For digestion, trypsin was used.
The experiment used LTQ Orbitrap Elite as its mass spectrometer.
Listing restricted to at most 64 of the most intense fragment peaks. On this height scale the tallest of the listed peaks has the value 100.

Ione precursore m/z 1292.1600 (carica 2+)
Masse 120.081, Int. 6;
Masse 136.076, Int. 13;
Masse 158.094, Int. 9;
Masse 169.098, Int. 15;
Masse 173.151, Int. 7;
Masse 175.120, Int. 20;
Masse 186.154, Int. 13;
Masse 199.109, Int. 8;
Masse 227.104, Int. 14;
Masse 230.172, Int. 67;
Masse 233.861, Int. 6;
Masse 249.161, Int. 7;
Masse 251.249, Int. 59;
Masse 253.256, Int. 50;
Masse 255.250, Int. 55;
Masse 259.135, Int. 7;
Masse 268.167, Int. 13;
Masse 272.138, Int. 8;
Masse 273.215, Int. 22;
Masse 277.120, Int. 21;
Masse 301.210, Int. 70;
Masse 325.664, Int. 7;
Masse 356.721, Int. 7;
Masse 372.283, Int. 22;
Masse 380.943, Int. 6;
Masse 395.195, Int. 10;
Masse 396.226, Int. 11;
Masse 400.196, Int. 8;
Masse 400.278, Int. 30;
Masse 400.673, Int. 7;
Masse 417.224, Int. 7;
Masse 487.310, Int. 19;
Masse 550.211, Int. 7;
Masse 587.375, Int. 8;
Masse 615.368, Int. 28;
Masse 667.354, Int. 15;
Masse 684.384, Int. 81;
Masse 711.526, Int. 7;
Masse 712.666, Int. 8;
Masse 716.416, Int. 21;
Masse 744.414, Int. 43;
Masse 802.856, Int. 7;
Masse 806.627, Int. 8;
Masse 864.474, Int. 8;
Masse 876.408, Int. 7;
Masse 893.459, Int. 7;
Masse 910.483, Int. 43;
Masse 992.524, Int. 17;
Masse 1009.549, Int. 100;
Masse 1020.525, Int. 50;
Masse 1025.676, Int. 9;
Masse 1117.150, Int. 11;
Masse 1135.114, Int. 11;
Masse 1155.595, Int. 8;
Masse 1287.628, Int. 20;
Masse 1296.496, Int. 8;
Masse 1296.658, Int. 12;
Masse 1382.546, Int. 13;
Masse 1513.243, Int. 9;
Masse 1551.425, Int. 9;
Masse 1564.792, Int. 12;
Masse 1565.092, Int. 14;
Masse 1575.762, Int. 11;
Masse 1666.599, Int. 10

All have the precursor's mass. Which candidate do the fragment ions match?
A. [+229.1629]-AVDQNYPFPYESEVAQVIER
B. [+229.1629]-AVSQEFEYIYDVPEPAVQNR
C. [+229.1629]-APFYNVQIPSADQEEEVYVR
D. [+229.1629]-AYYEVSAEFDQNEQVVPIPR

Which one? B, [+229.1629]-AVSQEFEYIYDVPEPAVQNR.

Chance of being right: 90%
Assigned peaks: 1009.549 [y9], 684.384 [y6], 301.210 [b1], 230.172 [tag ion], 1020.525 [b7], 744.414 [b5], 910.483 [y8], 400.278 [b2], 615.368 [b4], 273.215 [a1], 372.283 [a2], 716.416 [a5], 277.120 [int EF], 175.120 [y1], 1287.628 [y11], 487.310 [b3], 992.524 [y9-17], 169.098 [int PA], 667.354 [y6-17], 227.104 [int PE], 268.167 [int PAV], 136.076 [immonium Y], 396.226 [int PAVQ], 395.195 [int PEPA], 158.094 [y1-17], 199.109 [int PE-28], 400.196 [y3-17], 272.138 [y2-17], 587.375 [a4], 893.459 [y8-17], 417.224 [y3], 120.081 [immonium F]